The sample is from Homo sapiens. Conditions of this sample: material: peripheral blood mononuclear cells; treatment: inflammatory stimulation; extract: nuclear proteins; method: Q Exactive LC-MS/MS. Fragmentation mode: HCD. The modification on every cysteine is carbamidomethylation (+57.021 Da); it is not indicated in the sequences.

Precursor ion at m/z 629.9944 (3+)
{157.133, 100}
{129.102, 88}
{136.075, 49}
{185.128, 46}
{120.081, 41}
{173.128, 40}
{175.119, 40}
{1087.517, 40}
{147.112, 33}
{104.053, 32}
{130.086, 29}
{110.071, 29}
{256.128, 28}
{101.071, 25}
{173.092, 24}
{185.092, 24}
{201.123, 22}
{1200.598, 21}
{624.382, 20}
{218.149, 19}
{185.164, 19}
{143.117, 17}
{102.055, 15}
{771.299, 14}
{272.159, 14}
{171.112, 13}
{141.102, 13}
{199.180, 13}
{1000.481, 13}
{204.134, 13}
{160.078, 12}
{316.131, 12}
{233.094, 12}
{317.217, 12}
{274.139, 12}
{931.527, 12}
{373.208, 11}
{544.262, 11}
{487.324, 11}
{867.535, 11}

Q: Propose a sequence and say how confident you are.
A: ALMTTAVISTCDHGIVAK - 0.99

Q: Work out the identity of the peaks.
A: 157.133 [a2+], 129.102 [y1-H2O+], 185.128 [b2+], 1087.517 [y10+], 147.112 [y1+], 104.053 [imm(M)], 130.086 [y1-NH3+], 110.071 [imm(H)], 256.128 [int(TTA-H2O)], 173.092 [int(TA)], 201.123 [y2-NH3+], 1200.598 [y11+], 624.382 [y6+], 218.149 [y2+], 143.117 [int(AV-CO)], 272.159 [int(TAV)], 171.112 [int(AV)], 1000.481 [y9+], 233.094 [int(MT)], 317.217 [y3+], 274.139 [int(TTA)], 373.208 [int(TTAV)], 544.262 [y10++], 487.324 [y5+]

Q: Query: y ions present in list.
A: y1, y2, y3, y5, y6, y9, y10 and y11.

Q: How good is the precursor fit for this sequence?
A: +1.0 ppm, based on a calculated m/z of 629.9937.